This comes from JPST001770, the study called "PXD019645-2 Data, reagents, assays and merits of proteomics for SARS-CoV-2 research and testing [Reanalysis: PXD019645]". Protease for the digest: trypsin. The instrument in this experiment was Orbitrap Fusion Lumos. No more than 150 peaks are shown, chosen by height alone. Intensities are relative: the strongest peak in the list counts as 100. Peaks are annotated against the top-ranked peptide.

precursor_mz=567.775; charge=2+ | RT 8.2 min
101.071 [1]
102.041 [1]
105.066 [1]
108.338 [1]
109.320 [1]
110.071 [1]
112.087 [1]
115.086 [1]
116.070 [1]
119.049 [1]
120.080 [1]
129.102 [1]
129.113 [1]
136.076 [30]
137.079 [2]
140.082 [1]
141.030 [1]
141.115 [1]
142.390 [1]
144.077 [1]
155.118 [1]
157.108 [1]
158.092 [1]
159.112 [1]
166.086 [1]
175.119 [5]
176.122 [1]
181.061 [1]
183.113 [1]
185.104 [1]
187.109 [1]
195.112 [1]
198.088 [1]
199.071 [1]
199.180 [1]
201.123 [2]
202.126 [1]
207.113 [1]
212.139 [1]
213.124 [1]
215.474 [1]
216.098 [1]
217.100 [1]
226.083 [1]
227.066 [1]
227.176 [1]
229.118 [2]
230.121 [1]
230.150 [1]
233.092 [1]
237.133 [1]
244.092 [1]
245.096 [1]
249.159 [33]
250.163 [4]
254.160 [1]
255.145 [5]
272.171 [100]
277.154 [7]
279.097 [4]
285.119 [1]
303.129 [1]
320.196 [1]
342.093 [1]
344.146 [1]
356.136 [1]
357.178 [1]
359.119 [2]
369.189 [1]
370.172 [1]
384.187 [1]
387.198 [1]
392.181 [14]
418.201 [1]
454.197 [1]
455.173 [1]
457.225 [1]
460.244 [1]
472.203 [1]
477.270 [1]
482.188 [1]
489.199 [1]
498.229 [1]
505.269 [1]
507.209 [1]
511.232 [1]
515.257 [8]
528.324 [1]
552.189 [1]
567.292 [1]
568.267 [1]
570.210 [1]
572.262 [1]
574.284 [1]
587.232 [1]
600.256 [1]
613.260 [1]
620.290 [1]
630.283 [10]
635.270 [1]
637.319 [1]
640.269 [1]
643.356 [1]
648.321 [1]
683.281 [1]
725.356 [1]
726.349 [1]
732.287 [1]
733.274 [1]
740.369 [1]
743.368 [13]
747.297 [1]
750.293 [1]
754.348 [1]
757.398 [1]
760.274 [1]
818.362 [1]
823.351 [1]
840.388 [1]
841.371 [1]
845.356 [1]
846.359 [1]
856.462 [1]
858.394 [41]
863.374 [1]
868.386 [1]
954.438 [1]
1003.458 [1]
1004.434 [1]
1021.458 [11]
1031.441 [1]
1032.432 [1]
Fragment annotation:
* 101.071 = imm Q
* 112.087 = imm R-NH3
* 129.113 = imm R
* 136.076 = imm Y
* 137.079 = imm Y isotope
* 157.108 = y1-H2O
* 158.092 = y1-NH3
* 175.119 = y1
* 176.122 = y1 isotope
* 201.123 = int DL-CO
* 202.126 = int DL-CO isotope
* 216.098 = int DQ-CO
* 217.100 = int DQ-CO isotope
* 229.118 = int DL
* 230.121 = int DL isotope
* 244.092 = int DQ
* 245.096 = int DQ isotope
* 249.159 = a2
* 250.163 = a2 isotope
* 254.160 = y2-H2O
* 255.145 = y2-NH3
* 272.171 = y2
* 277.154 = b2
* 279.097 = int YD
* 344.146 = int DLD
* 357.178 = int LDQ
* 359.119 = int DQD
* 369.189 = y3-H2O
* 370.172 = y3-NH3
* 387.198 = y3
* 392.181 = b3
* 472.203 = int DLDQ
* 477.270 = a4
* 498.229 = y4-NH3
* 505.269 = b4
* 507.209 = int YDLD
* 511.232 = y8++
* 515.257 = y4
* 613.260 = y5-NH3
* 620.290 = b5
* 630.283 = y5
* 725.356 = y6-H2O
* 743.368 = y6
* 840.388 = y7-H2O
* 841.371 = y7-NH3
* 846.359 = b7-NH3
* 858.394 = y7
* 863.374 = b7
* 1004.434 = y8-NH3
* 1021.458 = y8
Top hit: LYDLDQDPR
Estimated confidence: secure
Modified residues: none
Monoisotopic mass: 1133.5353 Da
Explained intensity: 94%